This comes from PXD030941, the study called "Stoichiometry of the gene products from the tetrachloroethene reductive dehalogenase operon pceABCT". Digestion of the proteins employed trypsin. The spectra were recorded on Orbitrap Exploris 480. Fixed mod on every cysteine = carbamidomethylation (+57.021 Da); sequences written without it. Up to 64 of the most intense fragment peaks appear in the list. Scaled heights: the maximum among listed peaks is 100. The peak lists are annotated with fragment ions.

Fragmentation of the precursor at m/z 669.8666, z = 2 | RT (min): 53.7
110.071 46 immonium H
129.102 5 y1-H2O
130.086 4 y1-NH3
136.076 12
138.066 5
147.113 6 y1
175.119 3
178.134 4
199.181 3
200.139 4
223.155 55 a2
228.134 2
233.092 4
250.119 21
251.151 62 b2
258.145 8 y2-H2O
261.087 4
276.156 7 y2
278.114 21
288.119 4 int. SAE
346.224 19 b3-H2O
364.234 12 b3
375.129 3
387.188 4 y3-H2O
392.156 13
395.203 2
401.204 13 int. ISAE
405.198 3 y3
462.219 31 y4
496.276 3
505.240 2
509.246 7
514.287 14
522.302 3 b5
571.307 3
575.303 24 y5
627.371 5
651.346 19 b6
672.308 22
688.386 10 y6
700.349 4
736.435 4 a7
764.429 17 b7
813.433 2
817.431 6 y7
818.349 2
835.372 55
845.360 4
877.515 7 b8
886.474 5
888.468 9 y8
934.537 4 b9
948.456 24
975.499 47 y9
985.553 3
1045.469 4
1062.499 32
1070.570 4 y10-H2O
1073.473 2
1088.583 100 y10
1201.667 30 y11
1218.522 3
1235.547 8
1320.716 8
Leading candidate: HLISAEIIGEEK (near certain, 99%)
Modifications: none; Formula: C59H99N15O20; Intensity explained: 64%; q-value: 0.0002; Measured neutral mass: 1337.719 Da; Order not shown by the fragments: none